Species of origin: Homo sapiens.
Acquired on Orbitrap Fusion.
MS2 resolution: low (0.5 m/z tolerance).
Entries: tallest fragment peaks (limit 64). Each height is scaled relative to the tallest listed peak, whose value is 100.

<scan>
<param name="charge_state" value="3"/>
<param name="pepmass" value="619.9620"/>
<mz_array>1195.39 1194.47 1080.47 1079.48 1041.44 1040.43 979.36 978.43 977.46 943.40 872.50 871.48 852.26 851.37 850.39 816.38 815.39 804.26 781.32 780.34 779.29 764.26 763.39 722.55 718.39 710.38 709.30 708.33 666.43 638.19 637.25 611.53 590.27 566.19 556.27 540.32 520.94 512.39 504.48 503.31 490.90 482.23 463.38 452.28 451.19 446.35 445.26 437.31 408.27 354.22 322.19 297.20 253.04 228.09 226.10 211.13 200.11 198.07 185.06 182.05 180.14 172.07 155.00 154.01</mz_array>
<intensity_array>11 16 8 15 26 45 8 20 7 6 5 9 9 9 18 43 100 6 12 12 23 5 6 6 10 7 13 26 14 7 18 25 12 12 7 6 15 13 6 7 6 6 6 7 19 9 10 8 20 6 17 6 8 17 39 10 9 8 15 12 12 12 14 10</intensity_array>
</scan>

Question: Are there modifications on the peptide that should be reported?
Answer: Yes. Modification list: a heavy SILAC label on R17.

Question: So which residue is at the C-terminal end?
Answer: R, arginine.

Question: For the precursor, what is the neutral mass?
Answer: 1856.864 Da; that is (m/z − 1.00728) times 3.

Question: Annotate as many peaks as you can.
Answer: y15²⁺ = 815.39; y3²⁺ = 226.10; y6 = 708.33; b12²⁺ = 611.53; y7 or b7 = 779.29; y9 = 978.43; y3 = 451.19; y5 = 637.25; y8 = 850.39; y2 = 322.19; b2 = 228.09; y11 = 1194.47; y1 = 185.06; y10 or b10 = 1079.48; y14³⁺ = 520.94; y12²⁺ = 666.43; y6 isotope = 709.30; y4 = 566.19; y11 isotope = 1195.39; b2-NH3 = 211.13; a2 = 200.11; y8 isotope = 851.37; y9 isotope = 979.36; y5 isotope = 638.19; y3 isotope = 452.28; y13³⁺ = 482.23

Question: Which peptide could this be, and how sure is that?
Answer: {"VQADIHDTQAAAADEHR[Label:13C(6)15N(4)]": "very strong, 99%"}